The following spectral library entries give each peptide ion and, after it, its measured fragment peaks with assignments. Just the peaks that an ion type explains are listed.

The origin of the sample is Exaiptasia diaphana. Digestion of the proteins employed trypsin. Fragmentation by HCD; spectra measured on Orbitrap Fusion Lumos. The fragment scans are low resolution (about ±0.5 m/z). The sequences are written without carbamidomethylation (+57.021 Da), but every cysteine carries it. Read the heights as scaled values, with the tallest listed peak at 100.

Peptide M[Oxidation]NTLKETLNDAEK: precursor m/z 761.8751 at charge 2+
-----
[129.1,100%] <y1-H2O>
[147.1,74%] <y1>
[258.2,41%] <y2-H2O>
[262.1,78%] <b2>
[276.2,48%] <y2>
[345.2,41%] <b3-H2O>
[347.2,42%] <y3>
[363.2,47%] <b3>
[458.3,29%] <b4-H2O>
[576.4,35%] <y5 or a5>
[615.5,26%] <b11-H2O^2+>
[790.5,47%] <y7>
[901.5,30%] <y8-H2O>
[919.5,75%] <y8>
[920.6,35%] <y8 13C>
[1047.6,79%] <y9>
[1048.6,34%] <y9 13C>
[1160.7,35%] <y10>
-----
Estimated confidence: 0.99